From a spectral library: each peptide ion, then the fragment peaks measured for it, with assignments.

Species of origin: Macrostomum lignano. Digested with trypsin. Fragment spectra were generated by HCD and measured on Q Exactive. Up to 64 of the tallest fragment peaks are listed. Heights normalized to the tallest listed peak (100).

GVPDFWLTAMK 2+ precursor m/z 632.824
104.0532 6 immonium M
110.0717 6
120.0812 100 immonium F
129.1025 92 a2
130.0651 4
130.0865 20 y1-NH3
136.0756 6
141.1022 7
147.1128 24 y1
157.0973 10 b2
159.0919 45 immonium W
170.0602 4
175.0866 10
175.1190 6
176.1070 13
183.1494 8
185.0924 39 int. PD-CO
187.0864 5
199.1082 4
211.1441 6
213.0761 4
213.0874 74 int. PD
221.1286 16
227.1029 4
228.1341 4
231.1130 24
249.1233 7
255.1456 9
258.1441 4
263.1395 17
268.1654 7
272.1595 4
272.1738 5
276.1337 4
278.1536 17 y2
300.1544 5
304.2640 5
306.1602 12 int. FW-CO
334.1557 13 int. FW
340.1854 4
341.6976 9
343.2074 3
349.1906 16 y3
360.1558 24 int. PDF
378.1818 10
411.2232 4
449.1822 8 int. DFW
450.2383 29 y4
456.2936 11
518.2415 8
546.2356 8 int. PDFW
554.7782 11 y9++
563.3223 21 y5
585.3318 4
659.3186 7 int. PDFWL
682.3896 53
716.3357 3
749.4008 18 y6
813.3915 4
868.4658 7
896.4715 21 y7
1011.4958 16 y8
1015.5394 5
1108.5446 5 y9
Probability correct: 99%

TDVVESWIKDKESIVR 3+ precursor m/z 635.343
101.0714 8
102.0556 9 immonium E
103.0218 11
103.0396 9
104.1076 30
120.0811 100
122.0815 53
129.0660 14
129.1024 43
130.0863 9
133.0649 13
133.0862 57
134.9935 27
136.0759 14
147.1129 25
159.0918 32 immonium W
167.0197 52
169.0861 9
171.0766 25
171.1494 17
175.1192 28 y1
177.0042 9
177.1122 15
184.0733 37
187.1077 10
189.0872 33 a2
199.1442 11
199.1808 13
201.1235 11
209.0303 20
210.8680 16
217.0822 71 b2
225.0251 10
227.1754 14
229.0823 13
229.1189 9
260.1970 30
274.1187 12
301.1865 12
316.1503 33 b3
329.1572 27
337.1269 9
348.1556 35
376.1505 82
385.1509 9
407.2649 20
474.3036 15 y4
487.7854 8 y8++
544.3287 11 y9++
594.7759 10
603.3457 10 y5
614.3527 10
618.1396 23
637.3674 12 y10++
680.8839 31 y11++
731.4426 21 y6
736.4015 13 y12-H2O++
745.4044 39 y12++
794.9391 48 y13++
844.4739 27 y14++
846.4680 25 y7
902.4907 11
974.5634 34 y8
1087.6462 9 y9
Probability correct: 99%